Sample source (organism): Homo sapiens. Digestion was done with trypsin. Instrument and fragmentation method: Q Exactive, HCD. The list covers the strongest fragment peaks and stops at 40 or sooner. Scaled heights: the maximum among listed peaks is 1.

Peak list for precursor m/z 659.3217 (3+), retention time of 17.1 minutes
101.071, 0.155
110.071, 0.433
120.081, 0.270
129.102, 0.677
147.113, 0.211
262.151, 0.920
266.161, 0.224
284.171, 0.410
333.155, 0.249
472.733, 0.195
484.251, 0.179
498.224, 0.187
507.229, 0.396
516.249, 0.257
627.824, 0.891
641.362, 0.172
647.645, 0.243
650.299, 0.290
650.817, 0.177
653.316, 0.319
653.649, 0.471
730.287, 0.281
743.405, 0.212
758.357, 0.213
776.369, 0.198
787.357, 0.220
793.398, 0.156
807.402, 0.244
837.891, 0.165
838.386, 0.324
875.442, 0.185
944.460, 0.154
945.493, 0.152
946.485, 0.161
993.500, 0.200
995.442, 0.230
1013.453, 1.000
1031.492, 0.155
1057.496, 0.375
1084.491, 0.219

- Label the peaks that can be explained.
  147.113 y1, 284.171 y2, 650.299 y5, 787.357 y6, 1013.453 y8, 507.229 y8²⁺, 1084.491 y9, 758.357 y13²⁺, 333.155 b3, 793.398 b7, 129.102 y1-H2O, 266.161 y2-H2O, 995.442 y8-H2O, 498.224 y8-H2O²⁺, 776.369 b7-NH3, 875.442 b8-NH3, 945.493 b9-H2O, 946.485 b9-NH3, 837.891 b15-H2O²⁺, 838.386 b15-NH3²⁺, 101.071 a1, 653.316 precursor-H2O³⁺, 653.649 precursor-NH3³⁺, 730.287 internal PEHHND, 110.071 imm. H, 120.081 imm. F

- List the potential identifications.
  1. QGFKGFQVAPEHHNDHK [secure]
Likely interfering peptide: SSLSHAM[+15.9949]VIDSR, 2+, precursor 659.82. Ions: 262.151 y2, 807.402 y7, 944.460 y8, 1031.492 y9, 1057.496 b10